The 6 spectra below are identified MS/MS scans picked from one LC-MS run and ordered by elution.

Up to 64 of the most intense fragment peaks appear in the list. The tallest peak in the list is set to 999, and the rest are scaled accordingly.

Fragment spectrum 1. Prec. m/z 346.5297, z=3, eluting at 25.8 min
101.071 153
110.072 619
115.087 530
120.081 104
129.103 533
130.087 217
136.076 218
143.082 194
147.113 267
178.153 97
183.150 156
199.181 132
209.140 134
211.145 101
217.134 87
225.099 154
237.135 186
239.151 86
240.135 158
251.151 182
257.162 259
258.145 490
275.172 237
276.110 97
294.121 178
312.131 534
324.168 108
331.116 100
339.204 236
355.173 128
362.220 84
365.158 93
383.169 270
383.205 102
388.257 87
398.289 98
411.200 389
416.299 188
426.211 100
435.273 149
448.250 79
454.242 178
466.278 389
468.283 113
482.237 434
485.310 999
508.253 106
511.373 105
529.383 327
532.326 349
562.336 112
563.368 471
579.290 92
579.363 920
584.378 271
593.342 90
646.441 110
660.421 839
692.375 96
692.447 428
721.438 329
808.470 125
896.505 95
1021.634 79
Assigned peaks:
485.310  y4
110.072  imm H
312.131  internal SSH
129.103  y1-H2O
115.087  a2
258.145  y2-NH3
411.200  internal SSHV
721.438  y6
584.378  y5
383.169  internal ASSH
147.113  y1
257.162  y2-H2O
275.172  y2
339.204  internal PIQ
130.087  y1-NH3
143.082  b2
294.121  internal SSH-H2O
101.071  imm Q
808.470  y7
468.283  y4-NH3
324.168  internal SHV
388.257  y3
Best match: AASSHVPIQK
Reliability: very high, 99%
Precursor mass error: +0.7 ppm
Bonds covered: 8 of 9
Protein: Cullin-4B (CUL4B, Q13620)
Taxon: Homo sapiens
Residues the ladder does not order: none

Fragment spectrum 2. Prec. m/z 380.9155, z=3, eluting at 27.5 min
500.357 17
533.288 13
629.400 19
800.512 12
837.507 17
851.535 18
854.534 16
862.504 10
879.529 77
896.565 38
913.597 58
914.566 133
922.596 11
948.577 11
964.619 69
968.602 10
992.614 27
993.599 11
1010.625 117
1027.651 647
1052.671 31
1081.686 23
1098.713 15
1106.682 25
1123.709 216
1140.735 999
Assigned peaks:
1140.735  parent
879.529  b7-NH3
913.597  y7
896.565  b7
1052.671  y8-NH3
992.614  b8-NH3
629.400  y5
500.357  y4
Best match: ARKREVRLL
Reliability: high, 90%
Precursor mass error: -0.4 ppm
Bonds covered: 4 of 8
Protein: Proteasome assembly chaperone 1 (PSMG1, O95456)
Taxon: Homo sapiens
Residues the ladder does not order: A1-R2, K3-R4, V6-R7

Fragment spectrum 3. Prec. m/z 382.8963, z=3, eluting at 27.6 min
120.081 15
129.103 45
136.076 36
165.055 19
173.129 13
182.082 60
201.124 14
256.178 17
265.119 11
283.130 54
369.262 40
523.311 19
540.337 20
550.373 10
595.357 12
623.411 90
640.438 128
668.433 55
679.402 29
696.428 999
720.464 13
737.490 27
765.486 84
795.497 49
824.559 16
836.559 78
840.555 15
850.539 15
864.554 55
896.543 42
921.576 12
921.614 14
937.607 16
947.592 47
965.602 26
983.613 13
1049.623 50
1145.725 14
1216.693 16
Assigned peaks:
765.486  b6
182.082  y1
947.592  b8-H2O
136.076  imm Y
737.490  a6
965.602  b8
540.337  b4
523.311  b4-NH3
937.607  a8
Best match: RRINPKISY
Reliability: high, 90%
Precursor mass error: +0.1 ppm
Bonds covered: 3 of 8
Protein: Sushi domain-containing protein 1 (SUSD1, Q6UWL2)
Taxon: Homo sapiens
Residues the ladder does not order: R1-N4, P5-K6, I7-S8

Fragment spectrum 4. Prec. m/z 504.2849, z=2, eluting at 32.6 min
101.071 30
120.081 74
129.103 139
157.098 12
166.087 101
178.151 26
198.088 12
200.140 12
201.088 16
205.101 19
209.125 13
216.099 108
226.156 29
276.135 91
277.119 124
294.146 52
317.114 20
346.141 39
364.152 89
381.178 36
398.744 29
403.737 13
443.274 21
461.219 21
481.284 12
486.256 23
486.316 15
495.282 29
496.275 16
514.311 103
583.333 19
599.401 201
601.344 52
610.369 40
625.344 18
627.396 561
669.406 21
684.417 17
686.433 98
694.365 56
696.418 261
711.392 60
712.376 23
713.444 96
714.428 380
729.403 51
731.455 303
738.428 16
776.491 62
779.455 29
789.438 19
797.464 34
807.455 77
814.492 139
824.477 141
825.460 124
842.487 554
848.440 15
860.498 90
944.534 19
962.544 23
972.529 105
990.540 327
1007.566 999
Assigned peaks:
1007.566  parent
627.396  b6
842.487  b8
714.428  b7
696.418  b7-H2O
599.401  a6
824.477  b8-H2O
814.492  a8
825.460  b8-NH3
277.119  y2-NH3
216.099  internal SQ
514.311  b5
166.087  y1
686.433  a7
276.135  y2-H2O
364.152  y3-NH3
120.081  imm F
294.146  y2
610.369  b6-NH3
381.178  y3
101.071  imm Q
495.282  parent-H2O++
443.274  b4
486.316  a5
198.088  internal SQ-H2O
Best match: KRSAALSQF
Reliability: very high, 99%
Precursor mass error: -0.7 ppm
Bonds covered: 5 of 8
Protein: Probable phospholipid-transporting ATPase IIA (ATP9A, O75110)
Taxon: Homo sapiens
Residues the ladder does not order: K1-A4

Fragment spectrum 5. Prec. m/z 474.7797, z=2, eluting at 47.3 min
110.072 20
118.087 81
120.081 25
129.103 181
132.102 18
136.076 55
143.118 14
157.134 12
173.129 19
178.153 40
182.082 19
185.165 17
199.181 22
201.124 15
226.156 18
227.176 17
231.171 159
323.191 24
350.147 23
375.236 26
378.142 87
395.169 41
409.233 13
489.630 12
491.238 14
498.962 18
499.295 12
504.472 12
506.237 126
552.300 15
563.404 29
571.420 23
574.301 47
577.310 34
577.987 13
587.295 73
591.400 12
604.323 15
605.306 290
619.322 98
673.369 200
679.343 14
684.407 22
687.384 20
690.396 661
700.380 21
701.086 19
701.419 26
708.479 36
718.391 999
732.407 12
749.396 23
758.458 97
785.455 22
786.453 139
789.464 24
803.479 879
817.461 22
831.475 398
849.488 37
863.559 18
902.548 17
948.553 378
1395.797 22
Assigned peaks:
718.391  b6
803.479  a7
690.396  a6
831.475  b7
948.553  parent
605.306  b5
231.171  y2
506.237  b4
378.142  b3
118.087  y1
587.295  b5-H2O
708.479  y6
577.310  a5
571.420  y5
350.147  a3
700.380  b6-H2O
110.072  imm H
Best match: [Gln->pyro-Glu]-QEHKVIIV
Reliability: very high, 99%
Precursor mass error: +0.9 ppm
Bonds covered: 6 of 7
Residues the ladder does not order: Q1-E2

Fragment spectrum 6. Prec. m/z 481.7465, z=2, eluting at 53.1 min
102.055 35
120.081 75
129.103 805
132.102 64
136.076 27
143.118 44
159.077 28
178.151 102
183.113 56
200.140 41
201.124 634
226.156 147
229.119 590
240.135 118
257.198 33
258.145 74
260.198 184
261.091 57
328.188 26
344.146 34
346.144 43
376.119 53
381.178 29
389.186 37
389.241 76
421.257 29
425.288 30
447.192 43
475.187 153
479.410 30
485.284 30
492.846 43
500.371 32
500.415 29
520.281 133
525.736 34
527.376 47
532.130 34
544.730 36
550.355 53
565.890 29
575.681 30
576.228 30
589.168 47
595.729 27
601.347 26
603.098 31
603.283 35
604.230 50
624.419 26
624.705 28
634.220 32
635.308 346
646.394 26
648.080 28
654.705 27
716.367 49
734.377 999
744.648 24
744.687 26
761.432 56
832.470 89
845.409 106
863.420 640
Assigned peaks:
734.377  y6
863.420  y7
201.124  a2
229.119  b2
635.308  y5
260.198  y2
475.187  internal EVDM
520.281  y4
240.135  internal EK-H2O
845.409  y7-H2O
389.241  y3
258.145  internal EK
132.102  y1
261.091  internal ME
376.119  internal DME
716.367  y6-H2O
346.144  internal VDM
389.186  internal MEK
102.055  imm E
344.146  internal EVD
328.188  b3
Best match: VEVDMEKI
Reliability: very high, 99%
Precursor mass error: -0.6 ppm
Bonds covered: 7 of 7
Protein: SWI/SNF-related matrix-associated actin-dependent regulator of chromatin subfamily E member 1 (SMARCE1, Q969G3)
Taxon: Homo sapiens
Residues the ladder does not order: none

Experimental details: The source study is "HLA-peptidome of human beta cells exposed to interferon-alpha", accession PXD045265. The sample comes from Homo sapiens. Experimental condition: strain: ECN90 beta-cell line; material: pancreatic beta cells; treatment: interferon-alpha; fraction: odd HPLC fractions pool. Note that the peptides were measured with no protease digestion. Acquisition was done on Q Exactive HF.